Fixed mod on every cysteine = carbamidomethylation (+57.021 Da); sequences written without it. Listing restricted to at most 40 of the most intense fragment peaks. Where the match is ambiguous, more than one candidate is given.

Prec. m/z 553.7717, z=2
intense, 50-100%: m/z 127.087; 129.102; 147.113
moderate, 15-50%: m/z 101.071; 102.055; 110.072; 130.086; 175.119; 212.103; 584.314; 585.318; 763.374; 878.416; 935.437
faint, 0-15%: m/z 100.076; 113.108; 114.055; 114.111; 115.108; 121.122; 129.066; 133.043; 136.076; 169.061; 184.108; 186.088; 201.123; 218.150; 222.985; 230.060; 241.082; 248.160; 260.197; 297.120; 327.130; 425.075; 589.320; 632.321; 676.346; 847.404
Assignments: 102.06 imm(E) | 129.10 y1-H2O | 130.09 y1-NH3 | 147.11 y1 | 212.10 b2-NH3 | 260.20 y2 | 327.13 b3-NH3 | 589.32 y5 | 676.35 y6 | 763.37 y7 | 878.42 y8 | 935.44 y9
Peptide: [Carbamyl]-KGDSSAEELK
Certainty: 99%
Competing matches: none in contention
PTMs: carbamylation on the N-terminus; Molecular formula: C44H75N13O20; Precursor mass error: +3.4 ppm; Share of listed intensity explained: 46%; Cleavages seen: 7 of 9; Source protein: Large ribosomal subunit protein eL13 (RPL13, P26373); Position in protein: 136-145; Species: Homo sapiens; Stretches of unproven order: A6-E8

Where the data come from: In terms of species, the sample is from Homo sapiens. Conditions of this sample: material: liver tissue; method: LC-MS/MS, Q Exactive HF. The sample was digested using trypsin. MS/MS fragmentation: HCD.